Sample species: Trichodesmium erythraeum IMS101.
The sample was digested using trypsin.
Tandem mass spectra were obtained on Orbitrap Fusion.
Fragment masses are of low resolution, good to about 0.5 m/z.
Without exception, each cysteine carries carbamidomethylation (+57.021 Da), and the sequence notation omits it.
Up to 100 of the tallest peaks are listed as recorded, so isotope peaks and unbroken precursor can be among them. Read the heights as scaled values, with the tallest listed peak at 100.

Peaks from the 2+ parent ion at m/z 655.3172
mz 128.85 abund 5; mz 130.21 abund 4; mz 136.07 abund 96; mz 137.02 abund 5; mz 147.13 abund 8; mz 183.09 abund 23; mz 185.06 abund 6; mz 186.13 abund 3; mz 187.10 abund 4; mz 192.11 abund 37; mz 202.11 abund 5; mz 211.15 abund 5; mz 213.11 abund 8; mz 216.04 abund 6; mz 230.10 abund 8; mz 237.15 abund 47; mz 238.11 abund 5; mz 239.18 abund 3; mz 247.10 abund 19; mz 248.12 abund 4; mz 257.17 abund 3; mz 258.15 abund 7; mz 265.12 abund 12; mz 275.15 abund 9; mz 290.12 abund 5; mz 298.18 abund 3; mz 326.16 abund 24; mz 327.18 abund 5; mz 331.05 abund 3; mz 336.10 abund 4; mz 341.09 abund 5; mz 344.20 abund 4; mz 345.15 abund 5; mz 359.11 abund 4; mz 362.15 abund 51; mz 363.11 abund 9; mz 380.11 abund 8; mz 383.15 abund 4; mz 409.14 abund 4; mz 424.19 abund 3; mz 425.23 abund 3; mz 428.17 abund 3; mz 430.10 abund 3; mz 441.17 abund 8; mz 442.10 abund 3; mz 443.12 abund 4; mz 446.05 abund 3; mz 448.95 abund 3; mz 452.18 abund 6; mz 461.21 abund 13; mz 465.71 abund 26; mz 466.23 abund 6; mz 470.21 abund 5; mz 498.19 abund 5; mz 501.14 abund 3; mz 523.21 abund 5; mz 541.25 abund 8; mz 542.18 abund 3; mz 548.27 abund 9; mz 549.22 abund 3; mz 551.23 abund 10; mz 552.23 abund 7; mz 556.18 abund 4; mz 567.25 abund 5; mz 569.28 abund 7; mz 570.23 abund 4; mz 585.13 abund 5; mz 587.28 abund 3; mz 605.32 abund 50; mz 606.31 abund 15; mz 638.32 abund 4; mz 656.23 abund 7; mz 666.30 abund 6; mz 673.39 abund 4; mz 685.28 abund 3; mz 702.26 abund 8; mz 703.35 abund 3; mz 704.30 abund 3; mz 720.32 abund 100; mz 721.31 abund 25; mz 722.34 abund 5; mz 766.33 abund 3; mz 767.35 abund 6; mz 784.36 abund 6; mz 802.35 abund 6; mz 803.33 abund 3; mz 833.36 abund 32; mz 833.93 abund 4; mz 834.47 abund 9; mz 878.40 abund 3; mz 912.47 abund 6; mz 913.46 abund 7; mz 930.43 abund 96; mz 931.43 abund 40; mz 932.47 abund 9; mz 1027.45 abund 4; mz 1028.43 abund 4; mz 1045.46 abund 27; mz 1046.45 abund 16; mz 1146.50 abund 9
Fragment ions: 147.13 (y1), 275.15 (y2), 362.15 (y3), 461.21 (y4), 548.27 (y5), 605.32 (y6), 720.32 (y7), 833.36 (y8), 930.43 (y9), 465.71 (y9^2+), 1045.46 (y10), 1146.50 (y11), 265.12 (b2), 380.11 (b3), 257.17 (y2-18), 258.15 (y2-17), 344.20 (y3-18), 345.15 (y3-17), 587.28 (y6-18), 702.26 (y7-18), 912.47 (y9-18), 913.46 (y9-17), 1027.45 (y10-18), 1028.43 (y10-17), 247.10 (b2-18), 237.15 (a2), 363.11 (y3 iso1), 549.22 (y5 iso1), 606.31 (y6 iso1), 721.31 (y7 iso1), 931.43 (y9 iso1), 1046.45 (y10 iso1)
Proposed peptides: {"YTDPIDGSVSQK": "99%"}
PTMs: none
Precursor mass error: +0.1 ppm
Explained intensity: 58%
Cleavages seen: 11 of 11
From protein: phosphoglucomutase (alpha-D-glucose-1,6-bisphosphate-dependent) (Tery_1084, Q116X2)
Residues: 458-469
Order not fixed by the main ion series: none